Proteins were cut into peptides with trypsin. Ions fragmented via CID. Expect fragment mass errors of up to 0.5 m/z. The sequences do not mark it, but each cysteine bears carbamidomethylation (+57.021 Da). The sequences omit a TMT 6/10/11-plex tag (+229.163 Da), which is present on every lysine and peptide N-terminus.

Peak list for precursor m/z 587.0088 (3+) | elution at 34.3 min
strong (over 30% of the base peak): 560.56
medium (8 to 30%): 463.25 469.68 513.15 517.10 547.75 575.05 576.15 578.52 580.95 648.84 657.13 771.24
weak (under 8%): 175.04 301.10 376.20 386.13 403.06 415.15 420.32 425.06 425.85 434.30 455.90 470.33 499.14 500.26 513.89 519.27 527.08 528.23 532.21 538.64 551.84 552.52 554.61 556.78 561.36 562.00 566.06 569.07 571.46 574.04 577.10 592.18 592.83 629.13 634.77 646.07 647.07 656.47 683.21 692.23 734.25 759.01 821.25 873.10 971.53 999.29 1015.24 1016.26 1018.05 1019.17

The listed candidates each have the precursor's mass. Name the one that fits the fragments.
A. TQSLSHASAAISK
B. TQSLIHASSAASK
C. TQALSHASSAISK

Answer: C
Number of matched b and y ions: 9 for A, 5 for B and 13 for C.

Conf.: 99%
Fragment matches:
- y(1), 376.20
- y(2), 463.25
- b(7)^2+, 469.68
- b(8)^2+ or b(3)-17, 513.15
- b(9)-18^2+, 547.75
- b(9)^2+, 556.78
- prec-18^3+, 580.95
- b(10)^2+, 592.18
- b(11)^2+, 648.84
- b(12)^2+, 692.23
- y(6), 821.25